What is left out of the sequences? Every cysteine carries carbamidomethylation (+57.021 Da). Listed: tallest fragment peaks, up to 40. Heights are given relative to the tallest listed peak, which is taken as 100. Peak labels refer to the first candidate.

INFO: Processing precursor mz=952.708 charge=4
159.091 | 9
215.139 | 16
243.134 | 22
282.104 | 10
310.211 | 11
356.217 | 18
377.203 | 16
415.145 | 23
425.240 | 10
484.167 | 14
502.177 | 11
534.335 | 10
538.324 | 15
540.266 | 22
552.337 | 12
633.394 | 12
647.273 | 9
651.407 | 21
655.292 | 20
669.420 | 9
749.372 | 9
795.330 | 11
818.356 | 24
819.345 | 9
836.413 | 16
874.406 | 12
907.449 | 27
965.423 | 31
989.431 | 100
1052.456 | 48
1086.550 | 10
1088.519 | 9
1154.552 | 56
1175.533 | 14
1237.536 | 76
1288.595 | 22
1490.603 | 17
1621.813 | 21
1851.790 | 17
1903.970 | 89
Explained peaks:
377.203: y3+ +TEK
540.266: y4+ +Y
655.292: y5+ +D
818.356: y6+ +Y
965.423: y7+ +F
1052.456: y8+ +S
1237.536: y10+ +GQ
1851.790: y16+
243.134: b2+ +EL
356.217: b3+ +I
669.420: b6+ +LTV
552.337: b5-H2O+
651.407: b6-H2O+
215.139: a2+
415.145: internal-DPSD
502.177: internal-PSDDS
647.273: internal-PPHEAD
Shortlist: {"ELILTVLSVPPHEADNLDPSDDSLGQSFYDYTEK": 0.90}
Mods: none
Formula: C169H255N39O61
From protein: Sorting nexin-27 (Snx27, A0A2Z6LI68)
Position in protein: 125-158
Species: Cricetulus griseus
Residues the ladder does not order: E1-L2, L4-V6, L7-D18, P19-L24, G25-Q26, T32-K34

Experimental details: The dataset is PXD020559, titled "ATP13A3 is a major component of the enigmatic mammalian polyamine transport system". Biological source: Cricetulus griseus. The sample: strain: CHO cells; material: cells; extract: membrane fraction. The proteins underwent trypsin digestion. Spectra were acquired on Q Exactive HF. These are deconvoluted peaks, so an ion of higher charge, the precursor included, can appear at its 1+ m/z.